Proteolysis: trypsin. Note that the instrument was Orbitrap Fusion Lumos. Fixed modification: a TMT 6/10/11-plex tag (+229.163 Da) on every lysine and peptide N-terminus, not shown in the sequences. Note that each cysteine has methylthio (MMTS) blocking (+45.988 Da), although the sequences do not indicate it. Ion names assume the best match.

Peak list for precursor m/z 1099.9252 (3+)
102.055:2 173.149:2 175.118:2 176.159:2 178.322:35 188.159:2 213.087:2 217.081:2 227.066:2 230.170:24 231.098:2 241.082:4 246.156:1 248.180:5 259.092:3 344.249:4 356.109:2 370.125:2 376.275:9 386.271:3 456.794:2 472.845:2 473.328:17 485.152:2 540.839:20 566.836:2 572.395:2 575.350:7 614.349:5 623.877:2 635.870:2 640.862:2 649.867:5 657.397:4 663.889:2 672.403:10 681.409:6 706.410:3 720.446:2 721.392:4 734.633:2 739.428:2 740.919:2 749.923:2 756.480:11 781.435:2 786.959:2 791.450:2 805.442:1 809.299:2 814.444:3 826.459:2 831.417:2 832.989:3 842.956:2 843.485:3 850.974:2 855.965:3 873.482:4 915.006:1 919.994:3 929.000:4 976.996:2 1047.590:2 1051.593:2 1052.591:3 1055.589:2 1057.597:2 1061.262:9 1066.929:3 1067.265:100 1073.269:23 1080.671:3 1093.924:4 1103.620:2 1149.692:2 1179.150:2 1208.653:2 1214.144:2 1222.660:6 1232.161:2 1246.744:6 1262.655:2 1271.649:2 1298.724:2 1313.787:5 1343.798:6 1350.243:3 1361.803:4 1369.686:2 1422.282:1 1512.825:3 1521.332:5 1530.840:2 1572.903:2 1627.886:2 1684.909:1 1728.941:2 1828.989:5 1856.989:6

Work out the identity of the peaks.
* 376.275 = y1 +K
* 473.328 = y2 +P
* 572.395 = y3 +V
* 756.480 = y5 +PS
* 456.794 = y6++ +R
* 1080.671 = y8 +PA
* 540.839 = y8++
* 721.392 = y11++ +PPS[Phospho]
* 386.271 = b1 +R
* 843.485 = b5
* 614.349 = b9++
* 1298.724 = b10 +A
* 649.867 = b10++
* 706.410 = b11++ +L
* 749.923 = b12++ +S
* 1627.886 = b13 +E
* 814.444 = b13++
* 1728.941 = b14 +T
* 1856.989 = b15 +Q
* 929.000 = b15++
* 1271.649 = b21++
* 1149.692 = y9-H3PO4
* 575.350 = y9-H3PO4++
* 1246.744 = y10-H3PO4
* 623.877 = y10-H3PO4++
* 1343.798 = y11-H3PO4
* 672.403 = y11-H3PO4++
* 1572.903 = y13-H3PO4
* 786.959 = y13-H3PO4++
* 1179.150 = y21-H3PO4++
* 739.428 = b4-NH3
* 826.459 = b5-NH3
* 640.862 = b10-H2O++
* 740.919 = b12-H2O++
* 805.442 = b13-H2O++
* 855.965 = b14-H2O++
* 919.994 = b15-H2O++
* 1222.660 = b21-H3PO4++
* 1828.989 = a15
* 1067.265 = precursor-H3PO4+++
* 1093.924 = precursor-H2O+++
* 213.087 = int. ET-H2O
* 217.081 = int. ES
* 231.098 = int. ET
* 102.055 = E immonium
* 230.170 = tag ion

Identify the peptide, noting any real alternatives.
{"RLQESPSLSALSETQPPS[Phospho]PARPSVPK": "high"}